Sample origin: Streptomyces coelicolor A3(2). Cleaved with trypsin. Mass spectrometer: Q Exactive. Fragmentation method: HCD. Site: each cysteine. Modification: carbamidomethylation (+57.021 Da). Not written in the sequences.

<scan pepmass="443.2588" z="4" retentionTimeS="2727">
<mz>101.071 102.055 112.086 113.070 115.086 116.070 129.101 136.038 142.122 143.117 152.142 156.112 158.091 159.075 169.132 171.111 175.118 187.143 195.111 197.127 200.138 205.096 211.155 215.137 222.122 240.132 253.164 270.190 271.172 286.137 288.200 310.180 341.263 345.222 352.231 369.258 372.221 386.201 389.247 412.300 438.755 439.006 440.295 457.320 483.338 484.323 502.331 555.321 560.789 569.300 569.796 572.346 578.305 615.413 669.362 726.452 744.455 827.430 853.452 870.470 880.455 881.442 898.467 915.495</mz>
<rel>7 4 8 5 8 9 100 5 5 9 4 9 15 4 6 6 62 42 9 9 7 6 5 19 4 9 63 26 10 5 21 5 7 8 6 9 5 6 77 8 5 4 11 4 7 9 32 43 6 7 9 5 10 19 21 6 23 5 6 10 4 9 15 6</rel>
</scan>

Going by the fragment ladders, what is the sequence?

Precursor m/z 443.2588, charge 4+, neutral mass 1769.006 Da.

y ladder, read from the C-terminal end, beginning with water plus a proton (19.018):
y1 175.118: +156.100 = R
y2 288.200: +113.082 = L/I
y3 389.247: +101.047 = T
y4 502.331: +113.084 = L/I
y5 615.413: +113.082 = L/I
y6 744.455: +129.042 = E
Mass difference, last y ion to MH+: 1025.56 = an unassigned stretch

b ions read from the N-terminal end; the starting point is a proton (1.007):
b2 270.190: +269.183 = perhaps L/I + R (order unknown)
b3 369.258: +99.068 = V
b4 440.295: +71.037 = A
b5 555.321: +115.026 = D
b6 669.362: +114.041 = N
b8 827.430: +158.068 = perhaps A + S, or G + T (order unknown)
b9 898.467: +71.037 = A

Joining the ladders at b 898.467 and y 744.455: 128.10 = K

So far the sequence reads <269.183>VADN<158.068>AKELLTLR, with masses in place of the unread parts. L is written for L/I.

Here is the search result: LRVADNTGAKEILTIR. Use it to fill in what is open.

Gap 269.183 -> LR (269.185)
Gap 158.068 -> TG (158.069)
Its calculated mass is 1769.016 Da, and the precursor gives 1769.006.

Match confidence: 0.99
Peak assignments: 175.118 -> y1, 288.200 -> y2, 389.247 -> y3, 502.331 -> y4, 615.413 -> y5, 744.455 -> y6, 270.190 -> b2, 369.258 -> b3, 440.295 -> b4, 555.321 -> b5, 669.362 -> b6, 827.430 -> b8, 898.467 -> b9, 578.305 -> b11++, 158.091 -> y1-NH3, 271.172 -> y2-NH3, 372.221 -> y3-NH3, 484.323 -> y4-H2O, 726.452 -> y6-H2O, 253.164 -> b2-NH3, 352.231 -> b3-NH3, 880.455 -> b9-H2O, 881.442 -> b9-NH3, 569.300 -> b11-H2O++, 569.796 -> b11-NH3++, 341.263 -> a3, 412.300 -> a4, 870.470 -> a9, 438.755 -> precursor-H2O++++, 143.117 -> int VA-CO, 159.075 -> int TG, 171.111 -> int VA, 187.143 -> int LT-CO, 197.127 -> int LT-H2O, 200.138 -> int AK, 215.137 -> int LT, 286.137 -> int VAD, 386.201 -> int GAKE, 102.055 -> immonium E, 112.086 -> immonium R-NH3, 439.006 -> precursor-H2O++++ isotope